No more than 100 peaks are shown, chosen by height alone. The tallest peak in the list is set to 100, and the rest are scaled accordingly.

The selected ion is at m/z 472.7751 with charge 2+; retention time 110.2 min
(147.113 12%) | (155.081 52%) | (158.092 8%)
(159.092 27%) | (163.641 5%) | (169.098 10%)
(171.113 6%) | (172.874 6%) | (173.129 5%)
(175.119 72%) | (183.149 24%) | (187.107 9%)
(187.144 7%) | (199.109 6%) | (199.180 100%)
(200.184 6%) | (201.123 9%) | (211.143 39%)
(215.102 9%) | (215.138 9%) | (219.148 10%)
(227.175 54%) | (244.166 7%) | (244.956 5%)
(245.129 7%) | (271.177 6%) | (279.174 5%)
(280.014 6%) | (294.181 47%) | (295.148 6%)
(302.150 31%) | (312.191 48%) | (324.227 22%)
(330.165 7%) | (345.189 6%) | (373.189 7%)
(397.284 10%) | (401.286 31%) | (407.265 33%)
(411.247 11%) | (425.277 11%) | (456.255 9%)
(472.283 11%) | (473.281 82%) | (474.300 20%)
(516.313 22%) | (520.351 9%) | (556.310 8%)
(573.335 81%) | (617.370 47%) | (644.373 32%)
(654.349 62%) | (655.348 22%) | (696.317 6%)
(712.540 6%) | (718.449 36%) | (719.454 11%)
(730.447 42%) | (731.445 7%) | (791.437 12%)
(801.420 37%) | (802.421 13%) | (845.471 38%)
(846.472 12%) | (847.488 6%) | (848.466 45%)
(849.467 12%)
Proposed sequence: VDITDLIR, confident, 99%
PTMs: none
Formula: C41H73N11O14
Calculated mass: 943.5338 Da
Error: +1.9 ppm
Explained intensity: 18%
Bonds covered: 5 of 7
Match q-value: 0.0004
Measured neutral mass: 943.536 Da
Stretches of unproven order: I3-T4
Fragment matches: 158.092 (y1-NH3) | 175.119 (y1) | 187.107 (a2) | 215.102 (b2) | 271.177 (y2-NH3) | 330.165 (int DIT) | 401.286 (y3) | 516.313 (y4) | 730.447 (y6) | 731.445 (y6 iso1) | 845.471 (y7) | 846.472 (y7 iso1)

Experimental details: Biological source: Homo sapiens. Enzyme: trypsin. MS/MS acquired on Q Exactive HF.